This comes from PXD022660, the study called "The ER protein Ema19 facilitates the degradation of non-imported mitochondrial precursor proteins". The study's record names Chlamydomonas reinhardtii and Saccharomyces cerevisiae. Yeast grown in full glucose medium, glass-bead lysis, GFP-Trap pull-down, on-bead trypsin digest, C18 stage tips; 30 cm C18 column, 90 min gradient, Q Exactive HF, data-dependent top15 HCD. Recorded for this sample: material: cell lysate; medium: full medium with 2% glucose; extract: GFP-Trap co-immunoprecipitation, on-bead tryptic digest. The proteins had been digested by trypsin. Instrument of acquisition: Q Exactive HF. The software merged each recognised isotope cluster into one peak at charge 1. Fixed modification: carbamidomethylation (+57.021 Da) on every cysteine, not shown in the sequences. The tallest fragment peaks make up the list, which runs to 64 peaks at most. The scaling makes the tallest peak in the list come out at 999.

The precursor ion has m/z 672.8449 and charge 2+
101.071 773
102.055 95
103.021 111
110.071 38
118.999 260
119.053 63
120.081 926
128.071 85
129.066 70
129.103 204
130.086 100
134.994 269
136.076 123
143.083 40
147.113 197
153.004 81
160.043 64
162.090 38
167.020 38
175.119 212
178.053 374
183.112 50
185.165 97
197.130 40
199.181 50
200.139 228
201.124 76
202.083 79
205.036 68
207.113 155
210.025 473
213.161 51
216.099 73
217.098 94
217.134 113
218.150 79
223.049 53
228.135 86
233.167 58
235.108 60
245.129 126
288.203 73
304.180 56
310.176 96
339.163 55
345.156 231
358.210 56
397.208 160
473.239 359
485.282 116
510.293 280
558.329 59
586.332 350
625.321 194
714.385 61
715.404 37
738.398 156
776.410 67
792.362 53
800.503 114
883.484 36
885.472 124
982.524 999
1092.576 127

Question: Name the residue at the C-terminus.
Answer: Lysine, K.

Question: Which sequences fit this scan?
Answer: FSQPFLDISYK - 0.99

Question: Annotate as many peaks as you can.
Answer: 101.07 imm(Q), 120.08 imm(F), 129.10 y1-H2O+, 130.09 y1-NH3+, 136.08 imm(Y), 147.11 y1+, 207.11 a2+, 217.10 b2-H2O+, 235.11 b2+, 310.18 y2+, 345.16 b3-H2O+, 358.21 PFL internal, 397.21 y3+, 473.24 PFLD internal, 510.29 y4+, 625.32 y5+, 738.40 y6+, 885.47 y7+, 982.52 y8+, 1092.58 y9-H2O+

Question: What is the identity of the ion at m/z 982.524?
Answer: The signal at m/z 982.524 is annotated y8+: the last 8 residues (PFLDISYK), charge 1+.

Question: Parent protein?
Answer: E4 ubiquitin-protein ligase UFD2 (UFD2, P54860, Saccharomyces cerevisiae), residues 322 to 332.